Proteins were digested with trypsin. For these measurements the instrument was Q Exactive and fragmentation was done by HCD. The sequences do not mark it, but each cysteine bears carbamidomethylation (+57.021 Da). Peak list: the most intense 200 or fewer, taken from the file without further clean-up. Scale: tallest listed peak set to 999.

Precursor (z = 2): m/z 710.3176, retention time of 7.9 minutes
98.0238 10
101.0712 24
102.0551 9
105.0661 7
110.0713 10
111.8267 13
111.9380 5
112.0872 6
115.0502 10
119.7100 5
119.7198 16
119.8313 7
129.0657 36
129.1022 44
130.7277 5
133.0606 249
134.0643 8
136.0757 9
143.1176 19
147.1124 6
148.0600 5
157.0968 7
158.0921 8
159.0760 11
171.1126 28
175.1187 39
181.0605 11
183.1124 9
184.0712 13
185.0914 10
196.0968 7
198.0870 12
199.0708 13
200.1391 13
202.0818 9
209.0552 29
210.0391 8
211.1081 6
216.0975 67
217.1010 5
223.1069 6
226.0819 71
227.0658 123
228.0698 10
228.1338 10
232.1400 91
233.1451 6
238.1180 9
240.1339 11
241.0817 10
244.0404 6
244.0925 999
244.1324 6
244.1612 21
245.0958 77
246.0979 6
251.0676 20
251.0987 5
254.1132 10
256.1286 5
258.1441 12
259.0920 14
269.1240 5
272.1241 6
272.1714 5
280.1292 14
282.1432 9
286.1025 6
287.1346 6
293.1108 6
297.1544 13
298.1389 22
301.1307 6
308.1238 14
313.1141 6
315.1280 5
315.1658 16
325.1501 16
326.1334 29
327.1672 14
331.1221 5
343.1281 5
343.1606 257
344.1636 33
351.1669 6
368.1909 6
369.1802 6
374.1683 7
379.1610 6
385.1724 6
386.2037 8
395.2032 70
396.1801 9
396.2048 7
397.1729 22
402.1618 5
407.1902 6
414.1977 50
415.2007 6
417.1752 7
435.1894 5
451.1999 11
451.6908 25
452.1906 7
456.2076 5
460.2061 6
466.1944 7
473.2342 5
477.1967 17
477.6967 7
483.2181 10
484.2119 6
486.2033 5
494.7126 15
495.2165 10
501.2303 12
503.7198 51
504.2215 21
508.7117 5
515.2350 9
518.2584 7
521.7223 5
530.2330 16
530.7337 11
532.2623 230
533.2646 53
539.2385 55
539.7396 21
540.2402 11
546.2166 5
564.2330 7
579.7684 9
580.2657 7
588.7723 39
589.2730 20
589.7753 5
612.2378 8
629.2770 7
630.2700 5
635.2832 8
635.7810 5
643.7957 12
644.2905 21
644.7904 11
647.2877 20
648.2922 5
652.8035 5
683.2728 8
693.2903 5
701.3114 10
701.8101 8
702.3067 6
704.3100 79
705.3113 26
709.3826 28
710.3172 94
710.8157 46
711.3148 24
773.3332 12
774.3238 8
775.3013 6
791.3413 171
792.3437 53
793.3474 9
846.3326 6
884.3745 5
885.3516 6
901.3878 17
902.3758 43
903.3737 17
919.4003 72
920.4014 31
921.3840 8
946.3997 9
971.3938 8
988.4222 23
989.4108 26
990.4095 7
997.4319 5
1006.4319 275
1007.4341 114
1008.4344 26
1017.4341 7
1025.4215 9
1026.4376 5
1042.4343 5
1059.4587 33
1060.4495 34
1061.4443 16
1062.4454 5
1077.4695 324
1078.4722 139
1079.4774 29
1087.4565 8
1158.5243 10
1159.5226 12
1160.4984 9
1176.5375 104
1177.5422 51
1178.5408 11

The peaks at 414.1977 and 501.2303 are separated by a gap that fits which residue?
A difference of 87.0326 is observed; it matches serine (S), residue mass 87.0320.

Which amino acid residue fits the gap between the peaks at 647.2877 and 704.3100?
A gap of 57.0223 fits glycine (G), residue mass 57.0215.

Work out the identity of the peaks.
175.1187 -> y1 +R, 232.1400 -> y2 +G, 395.2032 -> y3 +Y, 532.2623 -> y4 +H, 647.2877 -> y5 +D, 704.3100 -> y6 +G, 791.3413 -> y7 +S, 919.4003 -> y8 +Q, 460.2061 -> y8(2+), 1006.4319 -> y9 +S, 503.7198 -> y9(2+), 1077.4695 -> y10 +A, 539.2385 -> y10(2+), 1176.5375 -> y11 +V, 588.7723 -> y11(2+), 652.8035 -> y12(2+) +Q, 244.0925 -> b2 +DQ, 343.1606 -> b3 +V, 414.1977 -> b4 +A, 501.2303 -> b5 +S, 1025.4215 -> b10, 158.0921 -> y1-NH3, 515.2350 -> y4-NH3, 901.3878 -> y8-H2O, 902.3758 -> y8-NH3, 451.1999 -> y8-H2O(2+), 451.6908 -> y8-NH3(2+), 988.4222 -> y9-H2O, 989.4108 -> y9-NH3, 494.7126 -> y9-H2O(2+), 1059.4587 -> y10-H2O, 1060.4495 -> y10-NH3, 530.2330 -> y10-H2O(2+), 1158.5243 -> y11-H2O, 579.7684 -> y11-H2O(2+), 643.7957 -> y12-H2O(2+), 644.2905 -> y12-NH3(2+), 226.0819 -> b2-H2O, 227.0658 -> b2-NH3, 325.1501 -> b3-H2O, 326.1334 -> b3-NH3, 397.1729 -> b4-NH3, 483.2181 -> b5-H2O, 216.0975 -> a2, 315.1658 -> a3, 386.2037 -> a4, 473.2342 -> a5, 997.4319 -> a10, 701.3114 -> p-H2O(2+), 710.3172 -> p(2+), 143.1176 -> int. VA-CO, 159.0760 -> int. AS, 171.1126 -> int. VA, 200.1391 -> int. QV-CO, 228.1338 -> int. QV, 240.1339 -> int. VAS-H2O, 258.1441 -> int. VAS, 269.1240 -> int. ASQ-H2O, 287.1346 -> int. ASQ, 301.1307 -> int. HY, 374.1683 -> int. ASQS, 101.0712 -> immonium Q, 110.0713 -> immonium H, 112.0872 -> immonium R-NH3, 136.0757 -> immonium Y, 217.1010 -> a2 iso1, 228.0698 -> b2-NH3 iso1, 233.1451 -> y2 iso1, 245.0958 -> b2 iso1, 246.0979 -> b2 iso2, 344.1636 -> b3 iso1, 396.2048 -> y3 iso1, 415.2007 -> b4 iso1, 452.1906 -> y8-NH3(2+) iso1, 495.2165 -> y9-H2O(2+) iso1, 504.2215 -> y9(2+) iso1, 530.7337 -> y10-H2O(2+) iso1, 533.2646 -> y4 iso1, 539.7396 -> y10(2+) iso1, 540.2402 -> y10(2+) iso2, 580.2657 -> y11-H2O(2+) iso1, 589.2730 -> y11(2+) iso1, 589.7753 -> y11(2+) iso2, 644.7904 -> y12-NH3(2+) iso1, 648.2922 -> y5 iso1, 701.8101 -> p-H2O(2+) iso1, 702.3067 -> p-H2O(2+) iso2, 705.3113 -> y6 iso1, 710.8157 -> p(2+) iso1, 711.3148 -> p(2+) iso2, 792.3437 -> y7 iso1, 793.3474 -> y7 iso2, 903.3737 -> y8-NH3 iso1, 920.4014 -> y8 iso1, 990.4095 -> y9-NH3 iso1, 1007.4341 -> y9 iso1, 1008.4344 -> y9 iso2, 1061.4443 -> y10-NH3 iso1, 1062.4454 -> y10-NH3 iso2, 1078.4722 -> y10 iso1, 1079.4774 -> y10 iso2, 1159.5226 -> y11-H2O iso1, 1177.5422 -> y11 iso1, 1178.5408 -> y11 iso2

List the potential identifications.
DQVASQSGDHYGR
Certainty: high
Lower-ranked matches: n/a

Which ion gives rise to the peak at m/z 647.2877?
m/z 647.2877 is identified as y5, representing the last 5 residues (DHYGR), charge 1+.